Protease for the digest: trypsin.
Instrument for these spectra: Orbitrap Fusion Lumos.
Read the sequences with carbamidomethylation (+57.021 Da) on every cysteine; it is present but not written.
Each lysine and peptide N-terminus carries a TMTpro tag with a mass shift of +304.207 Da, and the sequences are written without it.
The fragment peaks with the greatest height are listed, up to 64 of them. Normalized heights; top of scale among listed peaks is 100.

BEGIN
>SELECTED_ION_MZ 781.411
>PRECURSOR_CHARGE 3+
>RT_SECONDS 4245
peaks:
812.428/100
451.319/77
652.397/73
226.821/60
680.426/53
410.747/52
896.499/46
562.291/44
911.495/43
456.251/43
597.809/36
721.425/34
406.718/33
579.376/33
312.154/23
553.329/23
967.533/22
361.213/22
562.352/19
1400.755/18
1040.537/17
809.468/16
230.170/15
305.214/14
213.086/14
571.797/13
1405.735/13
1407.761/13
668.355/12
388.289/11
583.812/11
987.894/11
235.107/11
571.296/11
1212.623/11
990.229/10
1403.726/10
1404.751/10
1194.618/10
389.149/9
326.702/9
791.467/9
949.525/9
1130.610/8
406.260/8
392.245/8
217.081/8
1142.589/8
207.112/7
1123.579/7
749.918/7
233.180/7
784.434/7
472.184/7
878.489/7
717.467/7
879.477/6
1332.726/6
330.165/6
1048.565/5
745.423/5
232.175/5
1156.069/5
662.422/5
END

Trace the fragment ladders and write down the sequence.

Precursor m/z = 781.411, charge = 3+, neutral mass = 2341.211 Da.

y ions: C-terminus first, starting mass water plus a proton (19.018):
y1 451.319: +432.301 = K(+304.21)
y2 579.376: +128.057 = Q
y3 680.426: +101.050 = T
y4 809.468: +129.042 = E
y5 896.499: +87.031 = S
y6 967.533: +71.034 = A
Last y ion to whole peptide (MH+): 1374.69 = a gap, left open

b series (read from the N-terminus; start 1.007, a proton):
b1 406.260: +405.253 = T with the terminal +304.21
b2 553.329: +147.069 = F
b3 652.397: +99.068 = V
b4 812.428: +160.031 = C(+57.02)
b5 911.495: +99.067 = V
b6 1040.537: +129.042 = E
b8 1212.623: +172.086 = tentatively A + T, order unknown

Across the two ladders, b 1212.623 to the complement of y 967.533: 163.07 = Y

So far the sequence reads TFVCVE{172.086}YASETQK, with masses in place of the unread parts.

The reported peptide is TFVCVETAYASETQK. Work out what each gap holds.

172.086: TA, 172.085 by calculation
The whole peptide comes to 2341.212 Da, against 2341.211 measured.

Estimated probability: 99%
Fragment annotation:
| m/z | ion |
|---|---|
| 207.112 | int AY-28 |
| 217.081 | int SE |
| 235.107 | int AY |
| 305.214 | tag ion |
| 312.154 | int VET-18 |
| 330.165 | int VET |
| 389.149 | int CVE |
| 406.260 | b(1) |
| 451.319 | y(1) |
| 553.329 | b(2) |
| 562.352 | y(2)-17 |
| 579.376 | y(2) |
| 652.397 | b(3) |
| 680.426 | y(3) |
| 784.434 | a(4) |
| 809.468 | y(4) |
| 812.428 | b(4) |
| 878.489 | y(5)-18 |
| 879.477 | y(5)-17 |
| 896.499 | y(5) |
| 911.495 | b(5) |
| 949.525 | y(6)-18 |
| 967.533 | y(6) |
| 1040.537 | b(6) |
| 1123.579 | b(7)-18 |
| 1194.618 | b(8)-18 |
| 1212.623 | b(8) |